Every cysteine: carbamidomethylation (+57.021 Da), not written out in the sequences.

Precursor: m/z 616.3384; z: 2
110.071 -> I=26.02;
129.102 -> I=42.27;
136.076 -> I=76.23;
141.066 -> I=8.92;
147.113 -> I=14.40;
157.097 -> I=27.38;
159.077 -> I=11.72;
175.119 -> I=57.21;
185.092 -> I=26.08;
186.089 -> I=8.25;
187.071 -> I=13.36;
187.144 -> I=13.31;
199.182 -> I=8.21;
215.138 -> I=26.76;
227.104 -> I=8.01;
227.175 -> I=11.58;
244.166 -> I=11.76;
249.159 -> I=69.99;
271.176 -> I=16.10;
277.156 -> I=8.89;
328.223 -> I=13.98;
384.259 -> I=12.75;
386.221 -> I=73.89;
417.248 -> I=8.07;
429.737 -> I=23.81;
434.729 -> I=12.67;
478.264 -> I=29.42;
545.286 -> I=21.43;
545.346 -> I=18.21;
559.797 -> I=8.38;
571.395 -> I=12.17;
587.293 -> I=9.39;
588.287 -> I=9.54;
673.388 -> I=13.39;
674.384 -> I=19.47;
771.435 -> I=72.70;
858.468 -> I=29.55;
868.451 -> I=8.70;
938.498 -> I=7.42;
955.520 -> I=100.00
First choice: IYPSPEKLER
Reliability: very strong, 99%
Could also be: none in contention
Mods: none | Elemental formula: C56H90N14O17 | Monoisotopic mass: 1230.6608 Da | Error: +1.1 ppm | Explained intensity: 67% | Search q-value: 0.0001 | Neutral mass: 1230.662 Da
Matched peaks:
110.071 -> I=26.02 [n/a];
129.102 -> I=42.27 [n/a];
136.076 -> I=76.23 [immonium Y];
141.066 -> I=8.92 [n/a];
147.113 -> I=14.40 [n/a];
157.097 -> I=27.38 [internal PS-28];
159.077 -> I=11.72 [n/a];
175.119 -> I=57.21 [y1];
185.092 -> I=26.08 [internal PS];
186.089 -> I=8.25 [n/a];
187.071 -> I=13.36 [n/a];
187.144 -> I=13.31 [n/a];
199.182 -> I=8.21 [n/a];
215.138 -> I=26.76 [n/a];
227.104 -> I=8.01 [internal PE];
227.175 -> I=11.58 [n/a];
244.166 -> I=11.76 [n/a];
249.159 -> I=69.99 [a2];
271.176 -> I=16.10 [n/a];
277.156 -> I=8.89 [b2];
328.223 -> I=13.98 [n/a];
384.259 -> I=12.75 [n/a];
386.221 -> I=73.89 [y6^2];
417.248 -> I=8.07 [y3];
429.737 -> I=23.81 [y7^2];
434.729 -> I=12.67 [n/a];
478.264 -> I=29.42 [y8^2];
545.286 -> I=21.43 [n/a];
545.346 -> I=18.21 [y4];
559.797 -> I=8.38 [y9^2];
571.395 -> I=12.17 [n/a];
587.293 -> I=9.39 [n/a];
588.287 -> I=9.54 [n/a];
673.388 -> I=13.39 [n/a];
674.384 -> I=19.47 [y5];
771.435 -> I=72.70 [y6];
858.468 -> I=29.55 [y7];
868.451 -> I=8.70 [n/a];
938.498 -> I=7.42 [y8-17];
955.520 -> I=100.00 [y8]

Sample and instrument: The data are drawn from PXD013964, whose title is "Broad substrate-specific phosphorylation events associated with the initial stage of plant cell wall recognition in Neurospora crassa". The sample under study is from Neurospora crassa. Digestion protease: trypsin. MS used: Q Exactive.